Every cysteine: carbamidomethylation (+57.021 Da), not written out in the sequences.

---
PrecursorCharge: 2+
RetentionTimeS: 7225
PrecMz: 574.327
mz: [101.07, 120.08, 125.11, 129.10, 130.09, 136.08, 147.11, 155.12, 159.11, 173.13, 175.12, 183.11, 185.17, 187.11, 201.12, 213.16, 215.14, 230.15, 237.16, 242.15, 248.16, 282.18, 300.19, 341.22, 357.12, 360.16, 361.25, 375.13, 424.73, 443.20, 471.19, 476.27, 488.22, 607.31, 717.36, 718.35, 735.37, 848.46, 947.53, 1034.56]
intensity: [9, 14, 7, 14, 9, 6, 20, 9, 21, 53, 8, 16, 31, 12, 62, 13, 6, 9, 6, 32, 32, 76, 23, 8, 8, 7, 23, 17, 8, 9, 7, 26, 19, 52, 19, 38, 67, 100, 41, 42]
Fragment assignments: 147.11 = y1 | 248.16 = y2 | 361.25 = y3 | 476.27 = y4 | 607.31 = y5 | 735.37 = y6 | 848.46 = y7 | 424.73 = y7++ | 947.53 = y8 | 1034.56 = y9 | 201.12 = b2 | 300.19 = b3 | 129.10 = y1-H2O | 130.09 = y1-NH3 | 230.15 = y2-H2O | 717.36 = y6-H2O | 718.35 = y6-NH3 | 183.11 = b2-H2O | 282.18 = b3-H2O | 173.13 = a2 | 159.11 = internal SV-CO | 185.17 = internal VL-CO | 187.11 = internal SV | 213.16 = internal VL | 215.14 = internal IT | 242.15 = internal LQ | 341.22 = internal VLQ | 360.16 = internal MDI | 375.13 = internal QMD | 488.22 = internal LQMD | 101.07 = Q immonium
Proposed sequence: LSVLQMDITK (almost certain, 99%)
PTMs: none | Theoretical neutral mass: 1146.6318 Da | Explained intensity: 92% | Order taken from the database: none

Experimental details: The biological source of the sample is Homo sapiens. Recorded for this sample: method: Q Exactive, LC-MS/MS. Digestion enzyme: trypsin. Peptide fragmentation: HCD.